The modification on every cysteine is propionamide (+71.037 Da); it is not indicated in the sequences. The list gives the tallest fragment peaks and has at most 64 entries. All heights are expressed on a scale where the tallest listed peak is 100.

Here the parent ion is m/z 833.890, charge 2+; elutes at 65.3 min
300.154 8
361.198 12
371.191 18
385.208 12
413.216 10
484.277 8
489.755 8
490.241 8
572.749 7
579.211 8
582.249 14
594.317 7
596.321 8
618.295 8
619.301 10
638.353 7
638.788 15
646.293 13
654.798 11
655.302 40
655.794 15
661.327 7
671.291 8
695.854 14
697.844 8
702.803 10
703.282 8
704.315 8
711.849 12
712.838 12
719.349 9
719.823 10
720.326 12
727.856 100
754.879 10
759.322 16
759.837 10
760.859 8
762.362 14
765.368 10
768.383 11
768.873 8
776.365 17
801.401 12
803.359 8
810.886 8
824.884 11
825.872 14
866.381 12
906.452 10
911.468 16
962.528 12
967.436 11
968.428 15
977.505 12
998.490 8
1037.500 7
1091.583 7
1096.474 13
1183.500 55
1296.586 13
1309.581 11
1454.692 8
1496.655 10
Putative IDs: {"AVAEISESDFQEWR": "99%"}
PTMs: none; Theoretical neutral mass: 1665.7635 Da; Cleavages seen: 8 of 13; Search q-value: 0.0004
Identified fragments:
mz,ion
300.154,internal-VAE
361.198,y2
371.191,b4
484.277,b5
490.241,y3
618.295,y4
704.315,y11-H2O++
765.368,y5
824.884,precursor-H2O++
1096.474,y8
1183.500,y9
1296.586,y10
1496.655,y12

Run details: Origin (species): Homo sapiens. Sample conditions: material: cerebral cortex; clinical group: chronic traumatic encephalopathy; extract: sarkosyl-insoluble fraction. The protease here was trypsin. Spectra from timsTOF Pro.